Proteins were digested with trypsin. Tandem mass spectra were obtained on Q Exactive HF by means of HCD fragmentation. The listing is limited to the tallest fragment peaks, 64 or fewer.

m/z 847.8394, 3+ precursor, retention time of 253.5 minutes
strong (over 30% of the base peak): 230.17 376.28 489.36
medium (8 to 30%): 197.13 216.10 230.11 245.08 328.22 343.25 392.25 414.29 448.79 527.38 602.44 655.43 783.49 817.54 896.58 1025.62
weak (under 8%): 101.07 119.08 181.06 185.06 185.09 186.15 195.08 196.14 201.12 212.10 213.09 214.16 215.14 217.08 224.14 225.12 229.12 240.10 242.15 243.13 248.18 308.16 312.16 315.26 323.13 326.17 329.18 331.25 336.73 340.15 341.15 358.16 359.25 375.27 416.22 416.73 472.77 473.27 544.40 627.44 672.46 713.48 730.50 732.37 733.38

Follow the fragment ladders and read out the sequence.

The precursor m/z of 847.8394 at charge 3+ translates to a neutral mass of 2540.496 Da.

Stepping through the y ions from the C-terminus, beginning from water plus a proton (19.018):
y1 376.28: +357.26 = K(+229.16)
y2 489.36: +113.08 = L/I
y3 602.44: +113.08 = L/I
y4 730.50: +128.06 = Q
y5 817.54: +87.04 = S
Interval from the last y ion to the full peptide (MH+): 1723.96 = an open gap

b series, reading in from the N-terminus, initial value a proton (1.007):
b1 343.25: +342.24 = L/I with the terminal +229.16
b2 414.29: +71.04 = A
b3 527.38: +113.09 = L/I
b4 655.43: +128.05 = Q
b5 783.49: +128.06 = Q
b6 896.58: +113.09 = L/I
b7 1025.62: +129.04 = E

Between the cleavages of b 1025.62 and y 817.54, by the precursor mass: 699.35 = an open gap

Putting the steps together: [TMT6plex]-LALQQLE[699.35]SQLLK[TMT6plex]. This is not a full sequence. L is written for L/I.

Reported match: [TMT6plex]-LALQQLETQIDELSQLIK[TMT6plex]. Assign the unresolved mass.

Gap 699.35 -> TQIDEL (699.344)
Total: 2540.483 Da calculated, 2540.496 Da from the precursor.

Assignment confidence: 0.99
Annotated peaks: 101.07 [immonium Q]; 201.12 [LS internal]; 212.10 [TQ-18 internal]; 214.16 [LQ-28 internal]; 215.14 [LE-28 internal]; 216.10 [SQ internal]; 217.08 [DE-28 internal]; 225.12 [LE-18 internal]; 229.12 [ID internal]; 230.11 [TQ internal]; 230.17 [intact tag]; 242.15 [LQ internal]; 243.13 [LE internal]; 245.08 [DE internal]; 315.26 [a1]; 329.18 [LSQ internal]; 340.15 [IDE-18 internal]; 343.25 [b1]; 358.16 [IDE internal]; 359.25 [y1-17]; 376.28 [y1]; 414.29 [b2]; 489.36 [y2]; 527.38 [b3]; 602.44 [y3]; 627.44 [a4]; 655.43 [b4]; 713.48 [y4-17]; 730.50 [y4]; 783.49 [b5]; 817.54 [y5]; 896.58 [b6]; 1025.62 [b7]